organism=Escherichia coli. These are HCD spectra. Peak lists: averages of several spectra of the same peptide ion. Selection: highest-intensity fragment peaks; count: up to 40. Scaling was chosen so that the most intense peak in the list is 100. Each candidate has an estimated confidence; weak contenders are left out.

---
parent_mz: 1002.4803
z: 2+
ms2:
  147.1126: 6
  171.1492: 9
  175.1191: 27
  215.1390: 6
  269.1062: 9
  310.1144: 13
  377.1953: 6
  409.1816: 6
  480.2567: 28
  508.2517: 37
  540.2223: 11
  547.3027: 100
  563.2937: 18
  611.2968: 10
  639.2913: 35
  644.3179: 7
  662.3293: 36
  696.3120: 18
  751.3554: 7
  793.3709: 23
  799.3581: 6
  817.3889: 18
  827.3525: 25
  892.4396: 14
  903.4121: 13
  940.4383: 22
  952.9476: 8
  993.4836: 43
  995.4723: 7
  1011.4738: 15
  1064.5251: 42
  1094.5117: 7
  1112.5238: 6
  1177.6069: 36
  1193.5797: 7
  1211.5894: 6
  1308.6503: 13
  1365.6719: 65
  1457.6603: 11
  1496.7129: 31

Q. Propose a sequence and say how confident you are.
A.
* VVGDHMGMLATVMN(+0.98)GLAMR, probability 99%

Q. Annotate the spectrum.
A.
171.1492 a2
175.1191 y1
269.1062 int. HM
310.1144 int. GDH
377.1953 y3
409.1816 int. VGDH
480.2567 a5
508.2517 b5
547.3027 y5
611.2968 a6
639.2913 b6
662.3293 y6
696.3120 b7
793.3709 y7
799.3581 a8
817.3889 y15^2
827.3525 b8
892.4396 y8
903.4121 y17^2
940.4383 b9
952.9476 y18^2
993.4836 y9
1011.4738 b10
1064.5251 y10
1094.5117 b11-H2O
1112.5238 b11
1177.6069 y11
1193.5797 b12-H2O
1211.5894 b12
1308.6503 y12
1365.6719 y13
1457.6603 b14
1496.7129 y14